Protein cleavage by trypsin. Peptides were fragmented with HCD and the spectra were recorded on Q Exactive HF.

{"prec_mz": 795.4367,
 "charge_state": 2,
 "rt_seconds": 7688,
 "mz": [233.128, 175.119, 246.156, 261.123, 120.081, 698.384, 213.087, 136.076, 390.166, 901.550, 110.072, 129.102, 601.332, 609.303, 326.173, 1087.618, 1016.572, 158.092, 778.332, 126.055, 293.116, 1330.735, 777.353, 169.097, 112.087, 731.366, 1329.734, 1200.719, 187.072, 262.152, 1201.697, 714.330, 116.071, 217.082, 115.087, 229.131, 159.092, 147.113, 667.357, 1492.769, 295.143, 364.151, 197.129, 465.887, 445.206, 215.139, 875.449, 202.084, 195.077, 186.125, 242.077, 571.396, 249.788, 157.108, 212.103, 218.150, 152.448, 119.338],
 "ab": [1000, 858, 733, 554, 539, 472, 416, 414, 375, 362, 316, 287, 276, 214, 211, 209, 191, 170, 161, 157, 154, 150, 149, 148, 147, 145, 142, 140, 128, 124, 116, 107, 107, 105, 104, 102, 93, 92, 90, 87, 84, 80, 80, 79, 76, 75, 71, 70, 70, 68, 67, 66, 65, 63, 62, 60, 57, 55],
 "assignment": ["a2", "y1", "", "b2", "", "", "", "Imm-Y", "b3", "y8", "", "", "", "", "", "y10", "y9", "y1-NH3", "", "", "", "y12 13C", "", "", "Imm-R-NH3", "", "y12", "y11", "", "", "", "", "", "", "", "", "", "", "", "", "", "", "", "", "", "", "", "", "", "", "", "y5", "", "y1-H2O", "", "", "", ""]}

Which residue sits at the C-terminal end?
Arginine, R.

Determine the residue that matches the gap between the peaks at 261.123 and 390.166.
The spacing comes out at 129.043. That corresponds to glutamate (E), residue mass 129.043.

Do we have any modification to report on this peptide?
Nope.

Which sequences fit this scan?
PYELADTQTGILLR [near certain, 99%]